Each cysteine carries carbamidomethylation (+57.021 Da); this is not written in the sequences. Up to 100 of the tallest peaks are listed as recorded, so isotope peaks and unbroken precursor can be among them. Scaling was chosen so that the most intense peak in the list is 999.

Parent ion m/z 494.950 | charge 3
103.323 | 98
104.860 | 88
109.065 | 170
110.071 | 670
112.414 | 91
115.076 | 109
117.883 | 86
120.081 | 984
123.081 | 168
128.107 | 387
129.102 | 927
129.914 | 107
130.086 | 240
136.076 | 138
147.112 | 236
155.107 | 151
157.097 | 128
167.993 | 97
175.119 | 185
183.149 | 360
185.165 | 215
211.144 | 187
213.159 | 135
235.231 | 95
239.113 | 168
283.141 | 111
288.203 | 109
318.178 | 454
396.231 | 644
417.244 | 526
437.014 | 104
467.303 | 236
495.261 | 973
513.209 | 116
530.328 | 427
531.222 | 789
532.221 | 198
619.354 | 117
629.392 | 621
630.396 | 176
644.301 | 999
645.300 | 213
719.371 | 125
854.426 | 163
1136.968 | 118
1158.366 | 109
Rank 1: HTYEIPLVLVGNK (confident)
Modifications: none
Theoretical neutral mass: 1481.8242 Da
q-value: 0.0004
Protein: GTP-binding protein Rit2 (Rit2, P70425)
Measured neutral mass: 1481.828 Da
What each peak is: 110.071: imm H | 129.102: y1-H2O | 130.086: y1-NH3 | 136.076: imm Y | 147.112: y1 | 157.097: int(VG) | 183.149: int(IP-CO) | 185.165: int(LV-CO) | 211.144: int(IP) | 213.159: int(LV) | 239.113: b2 | 318.178: y3 | 417.244: y4 | 513.209: b4-H2O | 530.328: y5 | 531.222: b4 | 532.221: b4 13C | 629.392: y6 | 630.396: y6 13C | 644.301: b5 | 645.300: b5 13C

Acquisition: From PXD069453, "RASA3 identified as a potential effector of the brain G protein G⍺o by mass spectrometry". Source organism: Mus musculus. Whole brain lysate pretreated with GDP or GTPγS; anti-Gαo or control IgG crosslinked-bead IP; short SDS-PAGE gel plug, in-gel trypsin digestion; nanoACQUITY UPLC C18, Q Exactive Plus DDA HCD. Sample conditions: material: whole brain lysate immunoprecipitate; treatment: anti-Gαo IP, GDP; dose: 100 µM nucleotide; extract: gel plug in-gel tryptic digest. Proteins were cut into peptides with trypsin. Run on Q Exactive Plus, fragmented with HCD.